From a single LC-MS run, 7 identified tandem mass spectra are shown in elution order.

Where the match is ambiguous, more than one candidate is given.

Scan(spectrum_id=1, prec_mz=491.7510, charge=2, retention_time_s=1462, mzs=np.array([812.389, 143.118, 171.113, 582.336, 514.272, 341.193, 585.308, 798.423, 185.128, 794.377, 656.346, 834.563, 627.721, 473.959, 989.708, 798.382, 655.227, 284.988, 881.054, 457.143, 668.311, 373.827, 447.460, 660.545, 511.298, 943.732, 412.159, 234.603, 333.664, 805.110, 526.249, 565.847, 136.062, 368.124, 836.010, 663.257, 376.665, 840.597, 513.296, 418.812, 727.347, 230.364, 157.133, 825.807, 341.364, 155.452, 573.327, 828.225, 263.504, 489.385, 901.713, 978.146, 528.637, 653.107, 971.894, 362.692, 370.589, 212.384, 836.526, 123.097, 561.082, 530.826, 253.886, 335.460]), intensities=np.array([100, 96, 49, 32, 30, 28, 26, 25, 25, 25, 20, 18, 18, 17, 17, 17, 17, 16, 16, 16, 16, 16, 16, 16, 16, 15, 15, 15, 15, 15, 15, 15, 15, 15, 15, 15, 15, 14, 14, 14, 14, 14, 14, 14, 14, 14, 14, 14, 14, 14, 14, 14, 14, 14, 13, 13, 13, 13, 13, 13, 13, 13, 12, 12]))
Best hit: AVDDALGHGK (90%)
Monoisotopic mass: 981.4880 Da; Matched intensity: 28%; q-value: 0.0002; Taxon: Chlamydomonas reinhardtii; Residues the ladder does not order: A1-V2, L6-G7, H8-K10
Identified fragments: y3 341.19 | y5 511.30 | y6 582.34 | y8 812.39 | b2 171.11 | y8-H2O 794.38 | a2 143.12

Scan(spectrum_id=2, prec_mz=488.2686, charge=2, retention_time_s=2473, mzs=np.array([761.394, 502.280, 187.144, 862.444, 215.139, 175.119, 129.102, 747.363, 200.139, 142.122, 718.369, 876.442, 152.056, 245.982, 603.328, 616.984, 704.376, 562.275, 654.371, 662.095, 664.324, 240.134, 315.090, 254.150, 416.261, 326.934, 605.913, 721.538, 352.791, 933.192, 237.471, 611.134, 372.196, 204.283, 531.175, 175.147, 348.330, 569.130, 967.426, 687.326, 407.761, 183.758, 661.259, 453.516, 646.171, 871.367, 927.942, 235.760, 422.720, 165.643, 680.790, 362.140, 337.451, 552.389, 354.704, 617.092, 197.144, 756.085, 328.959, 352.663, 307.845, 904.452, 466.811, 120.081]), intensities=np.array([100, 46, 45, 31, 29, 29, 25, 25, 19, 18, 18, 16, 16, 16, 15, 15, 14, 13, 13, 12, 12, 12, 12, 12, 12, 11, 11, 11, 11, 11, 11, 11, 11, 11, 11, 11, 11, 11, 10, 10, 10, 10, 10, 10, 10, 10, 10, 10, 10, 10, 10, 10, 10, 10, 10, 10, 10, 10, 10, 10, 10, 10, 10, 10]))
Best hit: LTGTTPVMR (99%)
Monoisotopic mass: 974.5219 Da; Matched intensity: 35%; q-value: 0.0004; Taxon: Chlamydomonas reinhardtii; Residues the ladder does not order: P6-M8
Identified fragments: y1 175.12 | y4 502.28 | y5 603.33 | y6 704.38 | y7 761.39 | y8 862.44 | b2 215.14 | y7-H2O²⁺ 372.20 | y8-H2O²⁺ 422.72 | b3-H2O 254.15 | a2 187.14

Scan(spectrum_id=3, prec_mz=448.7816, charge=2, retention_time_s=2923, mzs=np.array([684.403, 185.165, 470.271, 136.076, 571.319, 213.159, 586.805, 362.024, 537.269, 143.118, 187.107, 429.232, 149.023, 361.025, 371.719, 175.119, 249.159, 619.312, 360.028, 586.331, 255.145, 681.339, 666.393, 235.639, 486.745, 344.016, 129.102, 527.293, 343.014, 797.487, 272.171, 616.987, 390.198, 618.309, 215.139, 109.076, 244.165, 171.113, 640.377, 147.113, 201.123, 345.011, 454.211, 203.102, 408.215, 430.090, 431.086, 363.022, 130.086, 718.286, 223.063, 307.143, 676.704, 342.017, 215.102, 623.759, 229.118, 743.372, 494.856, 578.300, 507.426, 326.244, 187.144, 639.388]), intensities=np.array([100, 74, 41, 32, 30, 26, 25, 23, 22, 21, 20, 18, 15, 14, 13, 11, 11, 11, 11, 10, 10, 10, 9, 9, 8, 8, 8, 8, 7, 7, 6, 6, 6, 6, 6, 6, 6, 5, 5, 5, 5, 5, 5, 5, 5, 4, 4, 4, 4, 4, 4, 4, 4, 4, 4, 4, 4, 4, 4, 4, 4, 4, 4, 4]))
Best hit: VILTPTPR (99%)
Monoisotopic mass: 895.5491 Da; Matched intensity: 44%; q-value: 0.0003; Taxon: Chlamydomonas reinhardtii; Residues the ladder does not order: P5-T6
Identified fragments: y1 175.12 | y2 272.17 | y4 470.27 | y4²⁺ 235.64 | y5 571.32 | y6 684.40 | y7 797.49 | b2 213.16 | b3 326.24 | y2-NH3 255.15 | y6-H2O 666.39 | a2 185.17 | internal LT-CO 187.14 | internal LT 215.14

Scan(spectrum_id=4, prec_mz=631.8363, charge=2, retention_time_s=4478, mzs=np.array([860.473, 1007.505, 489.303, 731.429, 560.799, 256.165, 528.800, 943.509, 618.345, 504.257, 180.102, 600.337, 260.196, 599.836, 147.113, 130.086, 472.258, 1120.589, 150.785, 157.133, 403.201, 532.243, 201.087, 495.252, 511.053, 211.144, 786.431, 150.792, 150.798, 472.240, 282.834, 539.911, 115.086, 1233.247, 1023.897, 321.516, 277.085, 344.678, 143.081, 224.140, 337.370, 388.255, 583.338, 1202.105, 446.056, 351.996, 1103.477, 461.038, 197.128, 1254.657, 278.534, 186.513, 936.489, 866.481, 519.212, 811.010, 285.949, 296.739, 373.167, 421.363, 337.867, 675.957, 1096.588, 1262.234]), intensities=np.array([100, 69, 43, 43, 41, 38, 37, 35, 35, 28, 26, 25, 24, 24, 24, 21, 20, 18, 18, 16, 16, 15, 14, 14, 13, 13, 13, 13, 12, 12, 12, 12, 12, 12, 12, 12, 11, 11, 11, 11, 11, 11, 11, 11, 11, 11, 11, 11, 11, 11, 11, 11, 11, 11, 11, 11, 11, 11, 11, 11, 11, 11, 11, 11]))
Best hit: AAIM(+15.99)ELETQLK (99%)
Monoisotopic mass: 1261.6588 Da; Matched intensity: 62%; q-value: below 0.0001; Taxon: Chlamydomonas reinhardtii; Residues the ladder does not order: none
Identified fragments: y1 147.11 | y2 260.20 | y3 388.26 | y4 489.30 | y5 618.35 | y6 731.43 | y7 860.47 | y8 1007.51 | y8²⁺ 504.26 | y9 1120.59 | y9²⁺ 560.80 | b2 143.08 | b3 256.17 | b4 403.20 | b5 532.24 | y1-NH3 130.09 | y5-H2O 600.34 | y8-CH4SO 943.51 | y8-CH4SO²⁺ 472.26 | y8-H2O²⁺ 495.25 | y9-CH4SO²⁺ 528.80 | a2 115.09 | precursor-CH4SO²⁺ 599.84 | internal M(+15.99)E 277.09 | internal LETQ 472.24 | internal M(+15.99)ELE 519.21

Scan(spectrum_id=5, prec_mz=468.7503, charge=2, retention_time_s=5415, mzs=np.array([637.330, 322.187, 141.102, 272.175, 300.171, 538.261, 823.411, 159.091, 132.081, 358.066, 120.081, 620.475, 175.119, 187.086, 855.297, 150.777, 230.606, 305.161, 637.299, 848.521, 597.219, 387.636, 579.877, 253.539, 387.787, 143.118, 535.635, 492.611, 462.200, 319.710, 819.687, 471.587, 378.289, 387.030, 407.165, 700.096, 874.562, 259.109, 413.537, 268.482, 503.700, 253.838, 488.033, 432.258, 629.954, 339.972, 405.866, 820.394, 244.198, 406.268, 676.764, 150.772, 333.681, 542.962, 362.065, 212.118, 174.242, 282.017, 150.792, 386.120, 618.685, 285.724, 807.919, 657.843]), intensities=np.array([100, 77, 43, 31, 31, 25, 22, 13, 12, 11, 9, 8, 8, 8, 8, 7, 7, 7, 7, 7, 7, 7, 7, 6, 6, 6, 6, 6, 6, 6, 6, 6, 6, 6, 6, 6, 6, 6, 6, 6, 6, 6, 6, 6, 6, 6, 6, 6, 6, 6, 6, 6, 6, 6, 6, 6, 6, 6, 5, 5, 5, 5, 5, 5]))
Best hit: LWVTDFR (99%)
Monoisotopic mass: 935.4865 Da; Matched intensity: 46%; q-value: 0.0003; Taxon: Chlamydomonas reinhardtii; Residues the ladder does not order: T4-D5
Identified fragments: y1 175.12 | y2 322.19 | y4 538.26 | y5 637.33 | y6 823.41 | b2 300.17 | y2-NH3 305.16 | a2 272.18 | immonium F 120.08 | immonium W 159.09

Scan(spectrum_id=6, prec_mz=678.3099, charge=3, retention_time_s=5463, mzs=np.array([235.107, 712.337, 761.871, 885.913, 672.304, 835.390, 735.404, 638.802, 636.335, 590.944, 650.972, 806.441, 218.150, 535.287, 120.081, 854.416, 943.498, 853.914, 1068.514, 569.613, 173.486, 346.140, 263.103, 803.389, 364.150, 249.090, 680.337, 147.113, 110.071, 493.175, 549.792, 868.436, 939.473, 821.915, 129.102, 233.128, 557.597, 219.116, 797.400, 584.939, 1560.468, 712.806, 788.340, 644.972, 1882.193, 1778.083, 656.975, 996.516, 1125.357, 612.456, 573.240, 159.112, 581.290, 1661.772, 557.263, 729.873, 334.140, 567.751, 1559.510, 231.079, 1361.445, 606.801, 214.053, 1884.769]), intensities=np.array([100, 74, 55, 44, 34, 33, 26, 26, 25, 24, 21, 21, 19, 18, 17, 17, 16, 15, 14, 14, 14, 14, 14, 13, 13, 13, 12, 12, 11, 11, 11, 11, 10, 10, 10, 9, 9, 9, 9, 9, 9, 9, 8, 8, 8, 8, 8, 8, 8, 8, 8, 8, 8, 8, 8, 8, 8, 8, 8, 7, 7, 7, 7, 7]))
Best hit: DFTM(+15.99)VFDAM(+15.99)HAVTGPYAK (99%)
Monoisotopic mass: 2031.9070 Da; Matched intensity: 73%; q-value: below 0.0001; Taxon: Chlamydomonas reinhardtii; Residues the ladder does not order: D1-F2, A8-M9, G14-Y16
Identified fragments: y1 147.11 | y2 218.15 | y5 535.29 | y6 636.34 | y7 735.40 | y8 806.44 | y9 943.50 | y11²⁺ 581.29 | y12²⁺ 638.80 | y13²⁺ 712.34 | y14²⁺ 761.87 | y15²⁺ 835.39 | y15³⁺ 557.26 | y16²⁺ 885.91 | y16³⁺ 590.94 | b2 263.10 | b3 364.15 | y1-H2O 129.10 | y12-CH4SO²⁺ 606.80 | y13-CH4SO²⁺ 680.34 | y14-CH4SO²⁺ 729.87 | y15-CH4SO²⁺ 803.39 | y16-CH4SO²⁺ 853.91 | b3-H2O 346.14 | b4-H2O 493.18 | a2 235.11 | precursor-CH4SO³⁺ 656.98 | precursor-H2O³⁺ 672.30 | internal TM(+15.99)-H2O 231.08 | internal TM(+15.99) 249.09 | internal FDA 334.14 | immonium H 110.07 | immonium F 120.08 | y15³⁺ M+1 557.60 | y16-CH4SO²⁺ M+1 854.42

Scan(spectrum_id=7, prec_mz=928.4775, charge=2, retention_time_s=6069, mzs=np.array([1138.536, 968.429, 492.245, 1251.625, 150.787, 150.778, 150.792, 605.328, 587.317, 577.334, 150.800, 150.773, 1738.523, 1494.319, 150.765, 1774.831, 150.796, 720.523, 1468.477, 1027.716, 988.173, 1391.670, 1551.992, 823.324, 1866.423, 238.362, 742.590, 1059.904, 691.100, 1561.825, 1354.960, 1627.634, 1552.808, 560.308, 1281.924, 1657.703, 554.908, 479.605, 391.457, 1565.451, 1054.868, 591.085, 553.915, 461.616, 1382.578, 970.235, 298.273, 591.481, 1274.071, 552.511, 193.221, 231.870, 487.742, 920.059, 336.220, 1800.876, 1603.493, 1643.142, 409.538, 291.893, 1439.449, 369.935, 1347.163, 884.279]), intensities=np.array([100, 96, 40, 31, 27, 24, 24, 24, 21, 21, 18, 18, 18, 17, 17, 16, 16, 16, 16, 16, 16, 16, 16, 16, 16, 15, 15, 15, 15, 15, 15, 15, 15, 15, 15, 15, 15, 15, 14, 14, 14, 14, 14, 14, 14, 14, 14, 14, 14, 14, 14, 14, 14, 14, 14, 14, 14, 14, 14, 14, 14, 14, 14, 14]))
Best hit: LGSYALIGLPDDTYTTR (90%)
Monoisotopic mass: 1854.9363 Da; Matched intensity: 27%; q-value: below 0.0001; Residues the ladder does not order: L1-A5, G8-L9, P10-R17
Identified fragments: y8 968.43 | y10 1138.54 | y11 1251.63 | b5 492.25 | b6 605.33 | b6-H2O 587.32 | a6 577.33

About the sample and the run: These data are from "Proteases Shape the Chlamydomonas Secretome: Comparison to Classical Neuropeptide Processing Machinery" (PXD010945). The origin of the sample is Chlamydomonas reinhardtii. Conditions of this sample: material: soluble secretome of mating gametes; extract: SDS-PAGE gel slice, tryptic digest. Enzyme: trypsin. The mass spectrometer used for acquisition was Orbitrap Fusion.